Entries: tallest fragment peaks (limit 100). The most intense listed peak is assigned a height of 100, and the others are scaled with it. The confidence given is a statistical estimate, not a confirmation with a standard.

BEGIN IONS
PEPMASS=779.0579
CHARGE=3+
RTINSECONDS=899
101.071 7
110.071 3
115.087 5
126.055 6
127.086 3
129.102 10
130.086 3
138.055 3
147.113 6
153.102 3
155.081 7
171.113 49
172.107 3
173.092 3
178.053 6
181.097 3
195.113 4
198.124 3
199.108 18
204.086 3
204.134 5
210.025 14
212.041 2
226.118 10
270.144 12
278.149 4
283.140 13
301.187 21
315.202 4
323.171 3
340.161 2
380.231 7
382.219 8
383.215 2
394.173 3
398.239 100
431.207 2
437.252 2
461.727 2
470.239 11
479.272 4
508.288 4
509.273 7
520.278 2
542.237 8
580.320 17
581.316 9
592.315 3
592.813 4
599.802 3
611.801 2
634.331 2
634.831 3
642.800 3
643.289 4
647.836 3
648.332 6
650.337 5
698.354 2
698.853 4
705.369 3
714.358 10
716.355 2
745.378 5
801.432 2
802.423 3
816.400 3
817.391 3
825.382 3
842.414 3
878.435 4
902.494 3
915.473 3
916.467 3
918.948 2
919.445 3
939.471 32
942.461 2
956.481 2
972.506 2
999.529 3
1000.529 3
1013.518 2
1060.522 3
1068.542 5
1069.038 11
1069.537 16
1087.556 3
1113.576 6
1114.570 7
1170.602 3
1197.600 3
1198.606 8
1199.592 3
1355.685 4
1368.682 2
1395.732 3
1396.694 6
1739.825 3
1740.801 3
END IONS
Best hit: TPPQRPPPQGGPGQ[+0.9840]PQGMQPPGK
Chance of being right: 95%
Other contenders: none
PTMs: deamidation on Q14 | Calculated monoisotopic mass: 2334.1539 Da | Intensity explained: 70% | Bonds covered: 14 of 22 | Protein: Synapsin-2 (SYN2, Q92777) | Residues: 448-470 | Species: Homo sapiens
Explained peaks:
m/z 101.071: Imm-Q
m/z 127.086: internal GP-CO
m/z 129.102: y1-H2O
m/z 130.086: y1-NH3
m/z 147.113: y1
m/z 155.081: internal GP
m/z 171.113: a2
m/z 181.097: b2-H2O
m/z 195.113: internal PP
m/z 198.124: internal PQ-CO
m/z 199.108: b2
m/z 204.134: y2
m/z 226.118: internal PQ
m/z 278.149: b3-H2O
m/z 283.140: internal PQG
m/z 301.187: y3
m/z 323.171: internal PPQ
m/z 340.161: internal PQGG
m/z 380.231: y4-H2O
m/z 382.219: internal PQR
m/z 398.239: y4
m/z 461.727: y9-NH3(2+)
m/z 470.239: y9(2+)
m/z 479.272: internal PPQR
m/z 509.273: y5-NH3
m/z 542.237: internal PQGMQ
m/z 580.320: b5
m/z 611.801: y12(2+)
m/z 634.331: b13(2+)
m/z 634.831: b13(2+) M+1
m/z 698.853: b14(2+)
m/z 714.358: y7
m/z 745.378: y22(3+)
m/z 825.382: y8-NH3
m/z 842.414: y8
m/z 878.435: y18(2+)
m/z 939.471: y9
m/z 956.481: y19(2+)
m/z 999.529: b9
m/z 1000.529: b9 M+1
m/z 1060.522: y21-NH3(2+)
m/z 1069.038: y21(2+)
m/z 1069.537: y21(2+) M+1
m/z 1113.576: b11
m/z 1114.570: b11 M+1
m/z 1396.694: b14

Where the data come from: The sample derives from Homo sapiens. Sample conditions: run type: fraction series; material: post-mortem brain tissue; clinical group: dementia; fraction: ERLIC fraction 05. The sample was digested using trypsin. Fragmentation | HCD.